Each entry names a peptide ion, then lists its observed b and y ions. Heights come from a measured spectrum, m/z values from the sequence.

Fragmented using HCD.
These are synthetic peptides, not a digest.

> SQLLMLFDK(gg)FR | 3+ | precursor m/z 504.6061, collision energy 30
* 826.421 : 10000 = y(5)
* 679.352 : 9399 = y(4)
* 216.098 : 6899 = b(2)
* 939.505 : 4700 = y(6)
* 564.325 : 3401 = y(3)
* 1070.545 : 3401 = y(7)
* 329.182 : 2800 = b(3)
* 322.187 : 2300 = y(2)
* 413.714 : 1899 = y(5)^2
* 442.266 : 1899 = b(4)
* 573.307 : 1600 = b(5)
* 535.776 : 1300 = y(7)^2
* 175.119 : 1000 = y(1)
* 470.256 : 1000 = y(6)^2
* 592.318 : 900 = y(8)^2
* 686.391 : 600 = b(6)
* 648.860 : 500 = y(9)^2
* 340.180 : 400 = y(4)^2
* 1183.629 : 300 = y(8)
* 282.666 : 200 = y(3)^2

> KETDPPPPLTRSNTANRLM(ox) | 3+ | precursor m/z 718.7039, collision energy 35
* 840.946 : 10000 = y(15)^2
* 474.219 : 3579 = b(4)
* 792.420 : 2000 = y(14)^2
* 743.893 : 1158 = y(13)^2
* 258.145 : 1053 = b(2)
* 166.053 : 842 = y(1)
* 359.193 : 632 = b(3)
* 695.367 : 632 = y(12)^2
* 571.272 : 316 = b(5)
* 860.437 : 316 = b(16)^2
* 948.983 : 105 = y(17)^2
* 1013.505 : 105 = y(18)^2

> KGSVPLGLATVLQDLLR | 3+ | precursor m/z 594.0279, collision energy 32
* 757.457 : 10000 = y(6)
* 644.373 : 7202 = y(5)
* 639.382 : 4099 = b(7)
* 752.466 : 3401 = b(8)
* 516.314 : 3101 = y(4)
* 957.573 : 2700 = y(8)
* 856.525 : 2500 = y(7)
* 823.504 : 2200 = b(9)
* 924.551 : 2100 = b(10)
* 401.287 : 1801 = y(3)
* 175.119 : 1600 = y(1)
* 1023.620 : 1500 = b(11)
* 372.224 : 1300 = b(4)
* 462.779 : 900 = b(10)^2
* 1028.610 : 900 = y(9)
* 288.203 : 800 = y(2)
* 582.361 : 700 = b(6)
* 376.737 : 600 = b(8)^2
* 379.232 : 600 = y(6)^2
* 412.255 : 600 = b(9)^2
* 320.195 : 500 = b(7)^2
* 1136.704 : 300 = b(12)
* 235.142 : 200 = b(5)^2
* 322.690 : 200 = y(5)^2
* 469.277 : 200 = b(5)
* 428.766 : 100 = y(7)^2
* 1198.715 : 100 = y(11)